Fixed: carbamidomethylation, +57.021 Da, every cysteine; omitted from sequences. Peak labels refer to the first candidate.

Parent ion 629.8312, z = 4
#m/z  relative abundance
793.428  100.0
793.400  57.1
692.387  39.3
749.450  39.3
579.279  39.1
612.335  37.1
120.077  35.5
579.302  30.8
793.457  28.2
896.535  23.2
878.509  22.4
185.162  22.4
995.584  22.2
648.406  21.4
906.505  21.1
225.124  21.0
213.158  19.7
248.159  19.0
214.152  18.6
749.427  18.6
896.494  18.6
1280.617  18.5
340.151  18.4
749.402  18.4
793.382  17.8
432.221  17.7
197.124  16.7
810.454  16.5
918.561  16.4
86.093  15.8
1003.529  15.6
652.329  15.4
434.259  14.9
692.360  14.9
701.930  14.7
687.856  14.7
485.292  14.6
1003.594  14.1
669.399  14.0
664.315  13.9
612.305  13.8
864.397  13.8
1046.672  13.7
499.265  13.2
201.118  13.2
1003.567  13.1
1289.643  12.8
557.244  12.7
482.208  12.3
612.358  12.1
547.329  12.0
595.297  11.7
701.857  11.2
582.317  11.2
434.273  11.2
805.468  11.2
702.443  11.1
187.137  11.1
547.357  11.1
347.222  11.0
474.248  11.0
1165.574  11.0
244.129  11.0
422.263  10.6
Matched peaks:
248.159: y2 +TK
347.222: y3 +V
434.259: y4 +S
749.450: y7 +TTL
896.494: y8 +F
995.584: y9 +V
878.509: y8-H2O
225.124: b2-NH3
340.151: b3-NH3
474.248: b9-H2O^2
652.329: b12-H2O^2
687.856: b13-H2O^2
214.152: a2
Possible identities:
1. QLDSTIGIHPVCAEVFTTLSVTK	probable
Theoretical neutral mass: 2515.2992 Da
Intensity explained: 20%
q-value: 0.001
From protein: Thioredoxin reductase 1, cytoplasmic (TXNRD1, Q16881)
Location: 614-636
Species: Homo sapiens
Precursor neutral mass: 2515.296 Da

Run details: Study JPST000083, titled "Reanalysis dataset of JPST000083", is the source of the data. Species of origin: Homo sapiens. Recorded for this sample: strain: 414C2 induced pluripotent stem cell line; material: cells. Cleaved with trypsin. The data come from TripleTOF 5600.